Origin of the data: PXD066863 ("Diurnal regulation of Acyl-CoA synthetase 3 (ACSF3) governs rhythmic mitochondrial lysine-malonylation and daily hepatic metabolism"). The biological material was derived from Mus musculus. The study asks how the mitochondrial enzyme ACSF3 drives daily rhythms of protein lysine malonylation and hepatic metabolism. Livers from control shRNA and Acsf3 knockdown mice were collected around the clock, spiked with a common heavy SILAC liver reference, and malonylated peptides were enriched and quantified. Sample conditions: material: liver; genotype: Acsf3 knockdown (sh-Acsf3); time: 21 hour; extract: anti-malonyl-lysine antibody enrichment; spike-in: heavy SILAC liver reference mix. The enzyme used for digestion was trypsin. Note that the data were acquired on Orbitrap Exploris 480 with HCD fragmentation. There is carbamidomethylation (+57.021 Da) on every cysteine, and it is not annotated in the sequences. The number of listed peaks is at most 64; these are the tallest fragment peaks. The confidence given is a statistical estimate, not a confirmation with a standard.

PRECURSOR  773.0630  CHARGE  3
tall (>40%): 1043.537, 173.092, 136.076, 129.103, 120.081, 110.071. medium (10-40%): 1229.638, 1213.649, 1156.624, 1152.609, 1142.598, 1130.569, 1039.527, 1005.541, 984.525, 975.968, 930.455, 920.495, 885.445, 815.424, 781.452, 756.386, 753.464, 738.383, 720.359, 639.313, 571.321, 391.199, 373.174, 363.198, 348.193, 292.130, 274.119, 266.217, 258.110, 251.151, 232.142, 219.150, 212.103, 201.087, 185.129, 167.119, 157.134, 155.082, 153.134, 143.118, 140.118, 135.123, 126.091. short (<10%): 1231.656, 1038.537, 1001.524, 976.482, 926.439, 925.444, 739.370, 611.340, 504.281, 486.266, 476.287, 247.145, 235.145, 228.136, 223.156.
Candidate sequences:
#1 ALYVSDK[Malonyl]LQAGTVFVNTYNK (confidence 90%)
Calculated monoisotopic mass: 2316.1638 Da | Precursor error: +1.5 ppm | Share of listed intensity explained: 31% | Protein match: Cytosolic 10-formyltetrahydrofolate dehydrogenase (Aldh1l1, Q8R0Y6) | Location: 846-865 | Precursor neutral mass: 2316.167 Da | Residues whose order the peaks leave open: A1-L2, V4-L8, Q9-A10, G11-T12, N16-K20
Marked peaks:
120.08 F immonium
129.10 y1-18
136.08 Y immonium
157.13 a2
167.12 b2-18
185.13 b2
348.19 b3
639.31 y5
720.36 y6-18
738.38 y6
885.45 y7
976.48 b8
984.53 y8
1142.60 y10